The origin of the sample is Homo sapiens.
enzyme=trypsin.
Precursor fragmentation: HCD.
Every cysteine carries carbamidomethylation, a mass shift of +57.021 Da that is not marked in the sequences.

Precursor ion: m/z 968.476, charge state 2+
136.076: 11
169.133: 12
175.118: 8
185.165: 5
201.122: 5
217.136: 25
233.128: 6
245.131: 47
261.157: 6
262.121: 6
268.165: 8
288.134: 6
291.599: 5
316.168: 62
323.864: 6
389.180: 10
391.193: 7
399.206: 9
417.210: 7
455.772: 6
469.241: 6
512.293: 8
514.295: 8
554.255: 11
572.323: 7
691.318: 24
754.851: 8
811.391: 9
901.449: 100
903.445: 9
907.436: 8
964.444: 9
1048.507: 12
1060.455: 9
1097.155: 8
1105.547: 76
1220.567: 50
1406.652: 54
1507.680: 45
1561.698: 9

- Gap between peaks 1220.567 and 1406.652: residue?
  A difference of 186.085 is observed; it matches tryptophan (W), residue mass 186.079.

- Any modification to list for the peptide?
  No modifications to list.

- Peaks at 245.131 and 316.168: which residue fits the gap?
  That is a gap of 71.037, so it matches alanine (A) (residue mass 71.037).

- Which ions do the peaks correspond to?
  175.12 = y1, 391.19 = y3, 554.26 = y4, 691.32 = y5, 901.45 = y7, 1105.55 = y9, 1220.57 = y10, 1406.65 = y11, 1507.68 = y12, 245.13 = b2, 316.17 = b3, 512.29 = b5-H2O, 217.14 = a2, 288.13 = internal-TW, 136.08 = imm Y

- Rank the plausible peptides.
  LMALTWDGFPLHYSER
Match probability: 0.99
Next best: none found

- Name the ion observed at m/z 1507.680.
  mz=1507.680; ion=y12; description=the last 12 residues (TWDGFPLHYSER), charge 1+